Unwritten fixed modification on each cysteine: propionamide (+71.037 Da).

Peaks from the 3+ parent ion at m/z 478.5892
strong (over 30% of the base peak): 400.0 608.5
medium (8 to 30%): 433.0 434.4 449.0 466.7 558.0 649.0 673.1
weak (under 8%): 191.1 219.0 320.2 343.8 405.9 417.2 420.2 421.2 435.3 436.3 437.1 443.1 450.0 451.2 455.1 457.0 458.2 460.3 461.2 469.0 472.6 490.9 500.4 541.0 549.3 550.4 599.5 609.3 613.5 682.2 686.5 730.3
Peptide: AFTDSLIHIFNR, 99%
Theoretical neutral mass: 1432.7463 Da
Precursor error: -0.4 ppm
Matched intensity: 59%
Bond coverage: 6 of 11
Measured neutral mass: 1432.746 Da
Order not shown by the fragments: A1-F2, D4-S5, F10-R12
Fragment matches:
a2 191.1
y5(2+) 343.8
y6(2+) or y10-18(3+) 400.0
b8-18(2+) 434.4
y3 436.3
y7(2+) 457.0
y4 549.3
y4 M+1 550.4
y9(2+) 558.0
y10-18(2+) 599.5
y10(2+) 608.5
y11-18(2+) 673.1

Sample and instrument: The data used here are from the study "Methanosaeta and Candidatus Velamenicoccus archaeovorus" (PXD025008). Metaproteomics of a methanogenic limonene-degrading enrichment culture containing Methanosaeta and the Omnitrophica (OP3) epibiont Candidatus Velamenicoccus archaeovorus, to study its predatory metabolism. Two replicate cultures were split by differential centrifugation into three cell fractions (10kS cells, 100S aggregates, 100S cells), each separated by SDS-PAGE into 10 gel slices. Recorded for this sample: run type: fraction series; organism: Methanosaeta and Candidatus Velamenicoccus archaeovorus (enrichment culture); material: cells; medium: methanogenic medium with limonene as carbon source; extract: 10 000 S pellet (10kS cells); fraction: gel slice 02. Proteolytic enzyme: trypsin. Recorded with CID fragmentation (instrument: LTQ Orbitrap Velos). The fragment scans are low resolution (about ±0.5 m/z).